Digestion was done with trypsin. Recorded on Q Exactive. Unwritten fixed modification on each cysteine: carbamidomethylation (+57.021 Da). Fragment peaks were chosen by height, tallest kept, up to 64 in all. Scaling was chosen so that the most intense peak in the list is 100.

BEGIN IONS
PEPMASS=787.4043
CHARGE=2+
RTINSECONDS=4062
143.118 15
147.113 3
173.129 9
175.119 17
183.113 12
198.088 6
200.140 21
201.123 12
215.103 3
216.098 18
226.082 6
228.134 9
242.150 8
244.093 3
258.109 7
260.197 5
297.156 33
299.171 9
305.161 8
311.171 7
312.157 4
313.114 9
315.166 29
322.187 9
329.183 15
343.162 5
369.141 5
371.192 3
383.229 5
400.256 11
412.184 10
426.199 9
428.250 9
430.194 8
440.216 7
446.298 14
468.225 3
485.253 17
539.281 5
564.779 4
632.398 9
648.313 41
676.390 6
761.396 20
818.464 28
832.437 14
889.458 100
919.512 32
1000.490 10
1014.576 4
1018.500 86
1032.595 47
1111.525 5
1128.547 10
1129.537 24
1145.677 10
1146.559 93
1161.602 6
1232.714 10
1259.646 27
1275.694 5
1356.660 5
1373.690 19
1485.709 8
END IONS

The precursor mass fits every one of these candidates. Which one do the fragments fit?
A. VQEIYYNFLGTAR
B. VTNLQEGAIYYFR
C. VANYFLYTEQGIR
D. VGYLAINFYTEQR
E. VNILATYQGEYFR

B

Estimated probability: 99%
Annotation: {"y1 +R": 175.119, "y2 +F": 322.187, "y3 +Y": 485.253, "y4 +Y": 648.313, "y5 +I": 761.396, "y6 +A": 832.437, "y7 +G": 889.458, "y8 +E": 1018.500, "y9 +Q": 1146.559, "y10 +L": 1259.646, "y11 +N": 1373.690, "b2 +VT": 201.123, "b3 +N": 315.166, "b4 +L": 428.250, "y2-NH3": 305.161, "y3-NH3": 468.225, "y8-H2O": 1000.490, "y9-H2O": 1128.547, "y9-NH3": 1129.537, "y9-H2O(2+)": 564.779, "y11-NH3": 1356.660, "b2-H2O": 183.113, "b3-H2O": 297.156, "b5-NH3": 539.281, "a2": 173.129, "a4": 400.256, "int. TN-H2O": 198.088, "int. NL-CO": 200.140, "int. TN": 216.098, "int. NL": 228.134, "int. LQ": 242.150, "int. QE": 258.109, "int. TNL-H2O": 311.171, "int. TNL": 329.183, "int. LQE": 371.192, "int. IYY": 440.216}
Further peaks fit a co-eluting peptide: VDQSILTGESVSVIK (2+, m/z 787.93): y1 147.113, b2 215.103, y2 260.197, b3 343.162, b4 430.194, y4 446.298, y6 632.398, y8 818.464, y9 919.512, y10 1032.595, y11 1145.677, y12 1232.714